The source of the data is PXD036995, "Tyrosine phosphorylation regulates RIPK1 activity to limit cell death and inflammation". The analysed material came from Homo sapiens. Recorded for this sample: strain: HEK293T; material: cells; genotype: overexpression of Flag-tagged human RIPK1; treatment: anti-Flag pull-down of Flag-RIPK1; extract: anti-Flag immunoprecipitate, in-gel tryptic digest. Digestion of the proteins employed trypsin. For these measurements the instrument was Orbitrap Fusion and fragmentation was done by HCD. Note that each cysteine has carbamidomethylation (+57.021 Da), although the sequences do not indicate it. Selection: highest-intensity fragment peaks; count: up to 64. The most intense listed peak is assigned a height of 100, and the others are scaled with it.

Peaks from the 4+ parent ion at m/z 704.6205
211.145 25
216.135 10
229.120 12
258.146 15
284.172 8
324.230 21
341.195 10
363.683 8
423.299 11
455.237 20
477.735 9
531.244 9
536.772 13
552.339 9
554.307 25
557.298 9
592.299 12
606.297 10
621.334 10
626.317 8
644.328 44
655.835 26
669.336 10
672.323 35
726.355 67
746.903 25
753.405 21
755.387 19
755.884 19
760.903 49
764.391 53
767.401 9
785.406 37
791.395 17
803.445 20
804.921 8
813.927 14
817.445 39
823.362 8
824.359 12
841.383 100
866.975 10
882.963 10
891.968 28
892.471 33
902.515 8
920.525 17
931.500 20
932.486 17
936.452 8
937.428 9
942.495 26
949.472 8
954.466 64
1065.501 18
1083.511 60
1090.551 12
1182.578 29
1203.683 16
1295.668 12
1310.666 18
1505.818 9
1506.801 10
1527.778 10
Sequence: M(diox)SKGEELFTGVVPILVELDGDVNGHK (prob. 75%)
Observed mass: 2814.453 Da
Fragment ions: 284.172 -> y2 | 341.195 -> y3 | 455.237 -> y4 | 554.307 -> y5 | 669.336 -> y6 | 726.355 -> y7 | 363.683 -> y7(2+) | 841.383 -> y8 | 954.466 -> y9 | 477.735 -> y9(2+) | 1083.511 -> y10 | 1182.578 -> y11 | 1295.668 -> y12 | 1505.818 -> y14 | 753.405 -> y14(2+) | 621.334 -> y18(3+) | 817.445 -> b15(2+) | 866.975 -> b16(2+) | 931.500 -> b17(2+) | 823.362 -> y8-18 | 824.359 -> y8-17 | 936.452 -> y9-18 | 937.428 -> y9-17 | 1065.501 -> y10-18 | 211.145 -> internal-PI | 216.135 -> internal-SK | 229.120 -> internal-VE | 258.146 -> internal-TGV | 324.230 -> internal-PIL | 423.299 -> internal-VPIL | 552.339 -> internal-PILVE